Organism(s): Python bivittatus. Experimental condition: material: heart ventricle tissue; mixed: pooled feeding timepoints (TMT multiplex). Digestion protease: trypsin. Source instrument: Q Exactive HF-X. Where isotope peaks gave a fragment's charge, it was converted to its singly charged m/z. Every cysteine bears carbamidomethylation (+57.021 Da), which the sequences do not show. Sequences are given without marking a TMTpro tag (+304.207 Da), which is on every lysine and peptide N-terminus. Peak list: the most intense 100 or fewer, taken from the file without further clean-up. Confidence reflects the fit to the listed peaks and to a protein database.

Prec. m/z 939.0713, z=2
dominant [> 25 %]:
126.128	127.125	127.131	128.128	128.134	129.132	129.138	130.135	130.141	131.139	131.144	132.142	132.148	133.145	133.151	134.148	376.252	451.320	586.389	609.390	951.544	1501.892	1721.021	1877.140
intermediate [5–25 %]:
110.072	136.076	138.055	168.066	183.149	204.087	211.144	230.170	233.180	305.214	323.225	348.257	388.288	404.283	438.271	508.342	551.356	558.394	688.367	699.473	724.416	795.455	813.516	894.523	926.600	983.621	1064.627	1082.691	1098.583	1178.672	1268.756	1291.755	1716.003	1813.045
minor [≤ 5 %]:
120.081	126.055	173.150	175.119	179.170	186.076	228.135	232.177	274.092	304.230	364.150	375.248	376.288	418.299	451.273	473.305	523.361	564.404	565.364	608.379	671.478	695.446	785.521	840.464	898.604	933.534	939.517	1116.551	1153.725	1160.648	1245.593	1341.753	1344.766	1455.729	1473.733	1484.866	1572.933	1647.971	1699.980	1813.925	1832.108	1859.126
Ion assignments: y(1) +K (451.320); y(2) +G (508.342); y(3) +T (609.390); y(4) +D (724.416); y(5) +A (795.455); y(6) +V (894.523); y(7) +G (951.544); y(8) +I (1064.627); y(9) +N (1178.672); y(10) +I (1291.755); y(12) +PI (1501.892); b(1) +A (376.252); b(2) +P (473.305); b(3) +I (586.389); b(4) +I (699.473); b(5) +N (813.516); b(6) +I (926.600); b(7) +G (983.621); b(8) +V (1082.691); b(9) +A (1153.725); b(10) +D (1268.756); y(7)-H2O (933.534); y(12)-NH3 (1484.866); a(1) (348.257); a(3) (558.394); a(4) (671.478); a(5) (785.521); a(6) (898.604); precursor (1877.140); internal-PI-CO (183.149); internal-PI (211.144); internal-IN (228.135); internal-PIIN (438.271); internal-PIINI (551.356); internal-PIINIG (608.379); whole tag (305.214); reporter (126.128); reporter (127.125); reporter (127.131); reporter (128.128); reporter (128.134); reporter (129.132); reporter (129.138); reporter (130.135); reporter (130.141); reporter (131.139); reporter (131.144); reporter (132.142); reporter (132.148); reporter (133.145); reporter (133.151); reporter (134.148)
Candidate: APIINIGVADTGK [0.99]
Calculated mass: 1876.1279 Da | Precursor error: +0.1 ppm | Matched intensity: 84% | Bonds covered: 12 of 12 | Protein match: Transducin beta-like protein 2 (TBL2, A0A9F2QY12) | Species: Python bivittatus